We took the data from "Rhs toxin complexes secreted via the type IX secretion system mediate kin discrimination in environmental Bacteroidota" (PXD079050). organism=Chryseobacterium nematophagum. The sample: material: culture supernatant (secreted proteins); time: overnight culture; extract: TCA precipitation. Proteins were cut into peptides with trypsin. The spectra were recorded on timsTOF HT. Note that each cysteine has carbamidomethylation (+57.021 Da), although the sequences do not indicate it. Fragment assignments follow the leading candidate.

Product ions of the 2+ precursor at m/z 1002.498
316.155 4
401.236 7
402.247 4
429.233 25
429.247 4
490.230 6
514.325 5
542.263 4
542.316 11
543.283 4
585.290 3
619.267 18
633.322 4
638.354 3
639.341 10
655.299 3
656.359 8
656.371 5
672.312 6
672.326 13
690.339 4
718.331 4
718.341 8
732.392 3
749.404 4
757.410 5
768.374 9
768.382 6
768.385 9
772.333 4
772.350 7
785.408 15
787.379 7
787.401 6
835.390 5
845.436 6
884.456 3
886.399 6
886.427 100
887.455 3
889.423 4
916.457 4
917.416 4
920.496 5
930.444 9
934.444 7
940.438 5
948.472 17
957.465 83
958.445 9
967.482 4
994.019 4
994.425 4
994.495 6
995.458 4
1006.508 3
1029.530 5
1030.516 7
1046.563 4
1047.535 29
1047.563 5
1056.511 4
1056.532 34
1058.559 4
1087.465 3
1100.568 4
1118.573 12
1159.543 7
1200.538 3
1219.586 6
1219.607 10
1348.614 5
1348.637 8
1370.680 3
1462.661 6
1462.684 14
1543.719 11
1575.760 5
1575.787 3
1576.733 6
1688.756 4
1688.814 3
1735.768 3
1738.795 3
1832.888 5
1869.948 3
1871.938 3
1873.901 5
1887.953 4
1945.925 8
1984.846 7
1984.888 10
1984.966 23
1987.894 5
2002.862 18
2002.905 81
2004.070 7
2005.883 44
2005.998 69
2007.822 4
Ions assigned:
  886.427 y9
  957.465 y10
  1056.532 y11
  1047.535 b9
  429.233 b4
  619.267 y6
  948.472 b8
  785.408 b7
  1462.684 y14
  1118.573 b10
  542.316 b5
  639.341 b6-17
  930.444 b8-18
  768.374 b7-17
  1348.637 y13
  656.359 b6
  718.341 y7
  1030.516 b9-17
  772.350 y8-17
  490.230 y5
  1219.586 y12
  1575.760 y15
  1029.530 b9-18
  1873.901 y18-17
  514.325 a5
  757.410 a7
  940.438 y10-17
  1100.568 b10-18
  316.155 b3
  638.354 b6-18
Proposed sequence: ISDILNEYVAPAVENDGGK
Posterior probability: 0.99
Mods: none
Molecular formula: C87H138N22O32
Intensity explained: 46%
Source protein: NifU family protein (D1631_16100, A0A3M7L5M2)
Position in protein: 219-237
Organism: Chryseobacterium nematophagum